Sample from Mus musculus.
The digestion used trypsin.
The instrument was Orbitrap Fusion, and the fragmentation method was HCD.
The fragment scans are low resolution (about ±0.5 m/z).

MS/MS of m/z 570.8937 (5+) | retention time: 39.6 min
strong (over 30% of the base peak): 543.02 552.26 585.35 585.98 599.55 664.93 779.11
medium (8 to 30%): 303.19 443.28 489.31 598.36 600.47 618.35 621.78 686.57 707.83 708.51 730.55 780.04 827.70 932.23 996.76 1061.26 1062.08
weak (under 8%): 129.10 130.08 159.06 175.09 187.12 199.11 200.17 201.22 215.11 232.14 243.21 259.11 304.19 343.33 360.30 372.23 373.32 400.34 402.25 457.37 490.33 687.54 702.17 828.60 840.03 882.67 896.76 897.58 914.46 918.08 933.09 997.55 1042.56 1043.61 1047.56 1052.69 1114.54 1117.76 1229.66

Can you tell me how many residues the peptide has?
The peptide is 25 residues long.

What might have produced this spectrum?
RSENRVVVSGLPPSGSWQDLKDHMR (very high, 99%)

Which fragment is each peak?
129.10 = a1; 159.06 = imm(W); 175.09 = y1; 187.12 = b3++; 400.34 = y6++; 443.28 = y3; 543.02 = b10++; 552.26 = y14+++; 599.55 = b11++; 664.93 = y18-H2O+++; 686.57 = y5; 730.55 = y12++; 779.11 = y13++; 827.70 = y14++; 914.46 = y7; 996.76 = y18-H2O++; 1042.56 = y8

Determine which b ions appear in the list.
b3, b10 and b11.

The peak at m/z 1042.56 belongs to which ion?
Peak m/z 1042.56 -> y8: the last 8 residues (QDLKDHMR), charge 1+.